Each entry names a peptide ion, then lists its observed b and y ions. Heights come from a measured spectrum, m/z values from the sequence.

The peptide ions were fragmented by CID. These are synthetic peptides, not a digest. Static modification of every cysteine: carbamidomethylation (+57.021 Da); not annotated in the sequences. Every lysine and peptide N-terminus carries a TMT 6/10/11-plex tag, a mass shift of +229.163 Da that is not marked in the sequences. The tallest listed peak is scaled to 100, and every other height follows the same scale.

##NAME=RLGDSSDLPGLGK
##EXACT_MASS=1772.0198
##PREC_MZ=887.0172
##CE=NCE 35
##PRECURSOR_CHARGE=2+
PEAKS
  376.276 / 5 = y1
  386.271 / 5 = b1
  433.297 / 8 = y2
  499.355 / 2 = b2
  546.381 / 3 = y3
  556.377 / 2 = b3
  603.403 / 9 = y4
  670.872 / 4 = b11^2+
  671.404 / 67 = b4
  699.383 / 3 = b12^2+
  700.456 / 34 = y5
  758.436 / 1 = b5
  813.540 / 90 = y6
  845.468 / 2 = b6
  928.567 / 3 = y7
  960.495 / 100 = b7
  1015.599 / 2 = y8
  1073.579 / 14 = b8
  1102.631 / 51 = y9
  1217.657 / 1 = y10
  1227.653 / 2 = b10
  1274.679 / 2 = y11
  1340.737 / 4 = b11
  1387.763 / 11 = y12
  1397.759 / 4 = b12

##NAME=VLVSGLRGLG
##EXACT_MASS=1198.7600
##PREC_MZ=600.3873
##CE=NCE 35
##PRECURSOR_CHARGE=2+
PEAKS
  329.239 / 49 = b1
  330.195 / 6 = y7^2+
  402.246 / 3 = y4
  442.323 / 45 = b2
  477.819 / 92 = b7^2+
  506.329 / 18 = b8^2+
  515.330 / 6 = y5
  541.391 / 39 = b3
  562.871 / 27 = b9^2+
  572.352 / 18 = y6
  628.423 / 16 = b4
  659.383 / 42 = y7
  685.445 / 26 = b5
  758.452 / 47 = y8
  798.529 / 24 = b6
  871.536 / 100 = y9

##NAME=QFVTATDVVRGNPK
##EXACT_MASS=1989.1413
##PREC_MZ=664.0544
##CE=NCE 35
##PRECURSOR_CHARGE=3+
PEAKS
  237.168 / 1 = y2^2+
  358.229 / 19 = b1
  376.276 / 10 = y1
  400.751 / 3 = y5^2+
  450.285 / 3 = y6^2+
  473.328 / 37 = y2
  499.819 / 100 = y7^2+
  505.297 / 15 = b2
  557.333 / 5 = y8^2+
  587.371 / 6 = y3
  604.366 / 20 = b3
  607.856 / 6 = y9^2+
  643.375 / 22 = y10^2+
  644.393 / 34 = y4
  673.885 / 8 = b10^2+
  693.899 / 16 = y11^2+
  702.396 / 4 = b11^2+
  705.413 / 9 = b4
  743.433 / 24 = y12^2+
  759.417 / 14 = b12^2+
  776.450 / 7 = b5
  800.494 / 2 = y5
  807.944 / 4 = b13^2+
  816.967 / 79 = y13^2+
  877.498 / 4 = b6
  899.562 / 3 = y6
  992.525 / 51 = b7
  998.631 / 3 = y7
  1091.593 / 7 = b8
  1113.658 / 2 = y8
  1190.662 / 3 = b9
  1214.705 / 2 = y9
  1285.743 / 1 = y10
  1386.790 / 3 = y11

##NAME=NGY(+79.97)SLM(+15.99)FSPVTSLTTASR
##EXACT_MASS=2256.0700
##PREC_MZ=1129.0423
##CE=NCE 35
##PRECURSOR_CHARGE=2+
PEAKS
  333.188 / 2 = y3
  344.213 / 8 = b1
  401.235 / 4 = b2
  434.236 / 9 = y4
  535.283 / 18 = y5
  633.838 / 3 = y12^2+
  644.264 / 13 = b3
  648.367 / 11 = y6
  707.356 / 2 = y13^2+
  731.296 / 8 = b4
  735.400 / 22 = y7
  763.898 / 6 = y14^2+
  807.414 / 1 = y15^2+
  836.447 / 43 = y8
  844.380 / 25 = b5
  928.929 / 5 = y16^2+
  935.516 / 7 = y9
  957.439 / 2 = y17^2+
  991.416 / 19 = b6
  1032.568 / 100 = y10
  1119.600 / 34 = y11
  1138.484 / 11 = b7
  1225.516 / 9 = b8
  1266.669 / 33 = y12
  1322.569 / 3 = b9
  1413.704 / 17 = y13
  1421.637 / 15 = b10
  1522.685 / 2 = b11
  1526.788 / 7 = y14
  1609.717 / 1 = b12
  1613.820 / 8 = y15
  1722.801 / 2 = b13
  1823.849 / 2 = b14
  1856.850 / 2 = y16
  1913.871 / 10 = y17
  1995.934 / 2 = b16

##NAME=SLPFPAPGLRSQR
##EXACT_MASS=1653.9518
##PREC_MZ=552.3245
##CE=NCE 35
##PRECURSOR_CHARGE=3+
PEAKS
  175.119 / 8 = y1
  317.202 / 23 = b1
  390.210 / 15 = y3
  407.238 / 46 = y7^2+
  430.286 / 54 = b2
  491.283 / 31 = y9^2+
  527.339 / 46 = b3
  546.311 / 38 = y4
  613.344 / 85 = y11^2+
  633.382 / 23 = b10^2+
  669.886 / 38 = y12^2+
  674.407 / 100 = b4
  676.898 / 15 = b11^2+
  740.927 / 69 = b12^2+
  813.469 / 15 = y7
  842.497 / 31 = b6

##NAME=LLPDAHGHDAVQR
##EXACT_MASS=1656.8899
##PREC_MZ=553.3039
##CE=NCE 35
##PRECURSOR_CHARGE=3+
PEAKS
  175.119 / 4 = y1
  294.659 / 1 = y5^2+
  303.178 / 3 = y2
  343.254 / 3 = b1
  363.188 / 5 = y6^2+
  391.699 / 17 = y7^2+
  402.246 / 3 = y3
  438.761 / 12 = b6^2+
  456.338 / 17 = b2
  460.228 / 15 = y8^2+
  467.271 / 16 = b7^2+
  473.283 / 14 = y4
  495.747 / 67 = y9^2+
  535.801 / 100 = b8^2+
  553.260 / 4 = y10^2+
  588.310 / 7 = y5
  593.314 / 13 = b9^2+
  601.787 / 2 = y11^2+
  628.833 / 6 = b10^2+
  658.329 / 11 = y12^2+
  668.418 / 83 = b4
  678.367 / 4 = b11^2+
  725.369 / 11 = y6
  739.455 / 15 = b5
  742.396 / 20 = b12^2+
  782.390 / 28 = y7
  876.514 / 3 = b6
  933.536 / 2 = b7

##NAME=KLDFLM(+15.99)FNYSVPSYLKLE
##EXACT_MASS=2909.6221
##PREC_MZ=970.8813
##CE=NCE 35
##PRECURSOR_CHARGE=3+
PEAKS
  408.273 / 8 = b3^2+
  538.349 / 3 = b5^2+
  539.821 / 8 = y7^2+
  587.428 / 2 = b1
  589.355 / 2 = y8^2+
  611.867 / 6 = b6^2+
  618.402 / 4 = y3
  685.401 / 7 = b7^2+
  714.403 / 1 = y10^2+
  731.486 / 7 = y4
  742.423 / 20 = b8^2+
  815.539 / 8 = b3
  823.954 / 37 = b9^2+
  844.958 / 3 = y12^2+
  867.470 / 35 = b10^2+
  894.550 / 7 = y5
  917.005 / 45 = b11^2+
  918.476 / 11 = y13^2+
  962.608 / 1 = b4
  981.582 / 3 = y6
  1075.692 / 3 = b5
  1078.635 / 100 = y7
  1090.579 / 1 = b14^2+
  1147.121 / 5 = b15^2+
  1177.703 / 11 = y8
  1222.727 / 1 = b6
  1264.735 / 13 = y9
  1369.795 / 2 = b7
  1427.798 / 4 = y10
  1483.838 / 2 = b8
  1541.841 / 2 = y11
  1833.002 / 3 = b11